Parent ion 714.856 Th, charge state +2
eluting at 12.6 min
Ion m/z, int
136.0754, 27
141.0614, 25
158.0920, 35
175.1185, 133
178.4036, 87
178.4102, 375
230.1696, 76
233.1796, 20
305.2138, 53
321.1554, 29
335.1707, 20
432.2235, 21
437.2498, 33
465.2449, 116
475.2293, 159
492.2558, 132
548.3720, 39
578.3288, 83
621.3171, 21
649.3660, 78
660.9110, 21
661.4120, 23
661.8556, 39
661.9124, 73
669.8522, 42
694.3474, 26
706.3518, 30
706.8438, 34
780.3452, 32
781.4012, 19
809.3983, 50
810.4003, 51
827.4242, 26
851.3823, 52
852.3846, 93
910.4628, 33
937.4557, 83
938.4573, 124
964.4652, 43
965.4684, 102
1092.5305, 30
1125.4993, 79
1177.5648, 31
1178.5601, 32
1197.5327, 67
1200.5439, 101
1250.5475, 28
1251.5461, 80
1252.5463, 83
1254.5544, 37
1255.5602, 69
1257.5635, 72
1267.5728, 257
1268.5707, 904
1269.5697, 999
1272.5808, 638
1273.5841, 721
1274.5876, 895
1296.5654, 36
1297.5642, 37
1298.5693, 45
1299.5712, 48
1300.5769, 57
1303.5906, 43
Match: [TMTpro]-C[Carbamidomethyl]IAC[Carbamidomethyl]QPGYR - very likely, 90%
PTMs: a TMTpro tag on the N-terminus, carbamidomethylation on C1 and carbamidomethylation on C4
Share of listed intensity explained: 15%
Bond coverage: 6 of 8
From protein: Latent-transforming growth factor beta-binding protein 3 (LTBP3, Q9NS15)
Protein positions: 727-735
Protein's organism: Homo sapiens
Order not fixed by the main ion series: P6-Y8
Peak assignments:
* 475.2293 = y4-17
* 175.1185 = y1
* 492.2558 = y4
* 465.2449 = b1
* 578.3288 = b2
* 937.4557 = b5
* 649.3660 = b3
* 305.2138 = intact tag
* 851.3823 = y7
* 810.4003 = b4 M+1
* 809.3983 = b4
* 964.4652 = y8
* 158.0920 = y1-17
* 437.2498 = a1
* 780.3452 = y6
* 321.1554 = y2-17
* 136.0754 = imm(Y)
* 781.4012 = a4

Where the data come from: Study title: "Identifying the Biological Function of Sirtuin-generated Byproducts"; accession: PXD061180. The sample was taken from Homo sapiens. Recorded for this sample: strain: HCT116; material: cell lysate; extract: soluble fraction after 48-58 °C heat gradient; multiplexed treatments: water control, O-acetyl-ADP-ribose, ADP-ribose, nicotinamide, NAD, AMP (1 mM each). Enzyme used for proteolysis: trypsin. Setup: Orbitrap Fusion Lumos, HCD.